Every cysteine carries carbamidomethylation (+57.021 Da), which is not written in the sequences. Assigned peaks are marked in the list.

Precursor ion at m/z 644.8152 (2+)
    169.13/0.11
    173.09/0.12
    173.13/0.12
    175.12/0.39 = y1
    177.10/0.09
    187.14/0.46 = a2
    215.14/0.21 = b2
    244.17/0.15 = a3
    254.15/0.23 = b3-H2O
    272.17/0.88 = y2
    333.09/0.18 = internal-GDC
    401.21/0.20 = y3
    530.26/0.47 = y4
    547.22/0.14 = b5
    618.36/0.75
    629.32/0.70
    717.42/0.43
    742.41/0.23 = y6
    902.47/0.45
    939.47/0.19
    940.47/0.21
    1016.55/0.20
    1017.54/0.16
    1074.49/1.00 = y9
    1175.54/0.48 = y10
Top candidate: ITGDCLVEEPR (99%)
Mods: only the fixed ones
Precursor error: +2.3 ppm
Share of listed intensity explained: 59%
Bonds covered: 7 of 10
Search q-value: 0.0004
Precursor neutral mass: 1287.616 Da

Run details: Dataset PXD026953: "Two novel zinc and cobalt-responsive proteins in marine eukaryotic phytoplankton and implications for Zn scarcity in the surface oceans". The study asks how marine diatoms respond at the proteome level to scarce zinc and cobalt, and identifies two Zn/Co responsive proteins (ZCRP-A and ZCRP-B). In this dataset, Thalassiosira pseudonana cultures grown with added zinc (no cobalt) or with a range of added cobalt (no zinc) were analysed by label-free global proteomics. Conditions of this sample: organism: Thalassiosira pseudonana; strain: CCMP1335; material: whole cells; treatment: cobalt added (no zinc); time: log phase; medium: EDTA-buffered trace metal seawater medium. Proteolysis was carried out with trypsin. Run on Q Exactive.